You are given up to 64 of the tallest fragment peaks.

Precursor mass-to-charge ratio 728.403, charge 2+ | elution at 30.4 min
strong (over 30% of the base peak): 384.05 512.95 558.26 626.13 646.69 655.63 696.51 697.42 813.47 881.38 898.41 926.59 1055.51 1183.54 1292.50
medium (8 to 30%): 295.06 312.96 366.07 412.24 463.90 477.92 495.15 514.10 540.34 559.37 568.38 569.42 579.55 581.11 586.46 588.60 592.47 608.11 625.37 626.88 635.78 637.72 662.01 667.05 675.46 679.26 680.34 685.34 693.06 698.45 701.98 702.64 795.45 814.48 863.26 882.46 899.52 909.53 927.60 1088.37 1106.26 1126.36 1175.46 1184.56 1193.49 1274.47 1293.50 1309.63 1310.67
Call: (+57.02)-QSGAELVRPGASVK
Confidence: 0.55
Lower-ranked matches: none of these (confidence 0.45)
Annotated peaks: 384.05 [b4-NH3], 463.90 [y9(2+)], 558.26 [y6], 559.37 [y6 13C], 592.47 [y12(2+)], 626.13 [b6-NH3], 635.78 [y13(2+)], 795.45 [y8-H2O], 813.47 [y8], 814.48 [y8 13C], 881.38 [b8-NH3], 882.46 [b8-NH3 13C], 898.41 [b8], 899.52 [b8 13C], 909.53 [y9-NH3], 926.59 [y9], 927.60 [y9 13C], 1055.51 [y10], 1183.54 [y12], 1184.56 [y12 13C], 1193.49 [b12-NH3], 1309.63 [b13]

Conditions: Species of origin: Mus musculus. Proteins were cut into peptides with trypsin. Precursors were fragmented using CID; instrument: LTQ Orbitrap Discovery. Fragment masses are of low resolution, good to about 0.5 m/z.